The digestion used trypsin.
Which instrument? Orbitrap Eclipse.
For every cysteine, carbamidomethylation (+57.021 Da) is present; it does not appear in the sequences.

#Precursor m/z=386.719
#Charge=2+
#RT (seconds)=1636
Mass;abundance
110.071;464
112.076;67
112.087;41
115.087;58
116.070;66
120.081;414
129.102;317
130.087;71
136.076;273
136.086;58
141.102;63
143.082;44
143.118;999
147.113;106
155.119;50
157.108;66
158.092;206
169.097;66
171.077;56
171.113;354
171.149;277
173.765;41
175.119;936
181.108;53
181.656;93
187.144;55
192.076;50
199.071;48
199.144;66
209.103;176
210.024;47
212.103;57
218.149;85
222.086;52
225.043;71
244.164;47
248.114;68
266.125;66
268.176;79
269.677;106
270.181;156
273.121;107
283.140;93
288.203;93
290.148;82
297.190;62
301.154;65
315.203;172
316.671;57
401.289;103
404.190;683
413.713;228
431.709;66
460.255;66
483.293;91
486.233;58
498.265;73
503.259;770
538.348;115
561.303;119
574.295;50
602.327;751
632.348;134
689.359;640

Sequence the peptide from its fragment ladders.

The precursor has m/z 386.719 and charge 2+, which gives a neutral mass of 771.423 Da.

y ions: C-terminus first, starting mass water plus a proton (19.018):
y1 175.119: +156.101 = R
y2 290.148: +115.029 = D
y? 404.190: +114.042 = possibly N, or G + G
y? 503.259: +99.069 = V
y? 602.327: +99.068 = V
From the last y ion to the whole peptide (MH+): 170.10 = a mass that would fit A + V, or G + L/I

In the b series, reading runs from the N-terminus and begins at a proton (1.007):
b2 171.113: +170.106 = a mass that would fit A + V, or G + L/I
b3 270.181: +99.068 = V
b? 483.293: +213.112 = a mass that would fit G + R, or N + V
Going from the last b ion to the whole peptide (MH+ minus water): 271.13 = a mass that would fit D + R

The steps fix (170.106 Da)VV(114.042 Da)DR, where a mass stands for residues that they leave open.

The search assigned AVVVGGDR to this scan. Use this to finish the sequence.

170.106: AV, 170.106 by calculation
114.042: GG, 114.043 by calculation
Whole peptide: calculated 771.424 Da, measured 771.423.

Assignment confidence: very high
Assignments: 143.118 a2; 175.119 y1; 503.259 y5; 602.327 y6; 404.190 y4; 171.113 b2; 171.149 int(VV-CO); 158.092 y1-NH3; 270.181 b3; 273.121 y2-NH3; 483.293 b6; 290.148 y2; 157.108 y1-H2O; 199.144 int(VV); 486.233 y5-NH3; 112.087 imm R-NH3